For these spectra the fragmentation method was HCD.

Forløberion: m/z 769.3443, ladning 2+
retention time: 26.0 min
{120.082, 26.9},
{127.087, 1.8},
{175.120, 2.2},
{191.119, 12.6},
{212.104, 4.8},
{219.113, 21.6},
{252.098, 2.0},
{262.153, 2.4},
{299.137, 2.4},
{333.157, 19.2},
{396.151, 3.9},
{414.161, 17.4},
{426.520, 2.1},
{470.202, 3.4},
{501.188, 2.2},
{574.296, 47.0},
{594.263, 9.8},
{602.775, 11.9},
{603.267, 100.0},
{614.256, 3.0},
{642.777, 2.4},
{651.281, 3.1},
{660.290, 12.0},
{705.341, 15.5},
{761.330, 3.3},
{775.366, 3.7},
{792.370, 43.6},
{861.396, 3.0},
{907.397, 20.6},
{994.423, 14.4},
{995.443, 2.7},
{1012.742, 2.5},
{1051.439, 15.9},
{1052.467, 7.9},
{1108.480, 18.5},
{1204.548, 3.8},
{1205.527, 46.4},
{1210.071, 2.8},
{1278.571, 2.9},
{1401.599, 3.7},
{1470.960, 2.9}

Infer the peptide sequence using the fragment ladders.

The precursor, m/z 769.3443 with charge state 2+, has neutral mass 1536.674 Da.

y ions in order from the C-terminus, measured from water plus a proton (19.018):
y1 175.120: +156.102 = R
y2 262.153: +87.033 = S
y(n) 574.296: +312.143 = residues left unassigned
y(n) 705.341: +131.045 = M
y(n) 792.370: +87.029 = S
y(n) 907.397: +115.027 = a mass that would fit D
y(n) 994.423: +87.026 = S
y(n) 1051.439: +57.016 = G
y(n) 1108.480: +57.041 = G
y(n) 1205.527: +97.047 = P
From the final y ion to the whole peptide (MH+): 332.15 = residues left unassigned

Take a proton (1.007) as the start and read the b series from the N-terminus:
b2 219.113: +218.106 = possibly A + F (order not shown)
b3 333.157: +114.044 = N

Reading, N- to C-terminus: (218.106 Da)NPGGS(115.027 Da)SM(312.143 Da)SR (unresolved stretches are given as masses).

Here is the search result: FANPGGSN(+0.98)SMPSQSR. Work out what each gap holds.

FA weighs 218.106, for the gap of 218.106.
N(+0.98) weighs 115.027, for the gap of 115.027.
PSQ weighs 312.143, for the gap of 312.143.
Calculated mass 1536.663 Da; observed 1536.674 Da.

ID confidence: 99%
Fragment matches:
- imm. F, 120.082
- y_1, 175.120
- a_2, 191.119
- internal NP, 212.104
- b_2, 219.113
- y_2, 262.153
- internal PGGS, 299.137
- b_3, 333.157
- internal PGGSN(+0.98), 414.161
- b_5-NH3, 470.202
- y_5, 574.296
- y_12-H2O²⁺, 594.263
- y_12²⁺, 603.267
- b_7-NH3, 614.256
- y_13-H2O²⁺, 651.281
- y_13²⁺, 660.290
- y_6, 705.341
- y_7, 792.370
- y_8, 907.397
- y_9, 994.423
- y_10, 1051.439
- y_11, 1108.480
- y_12, 1205.527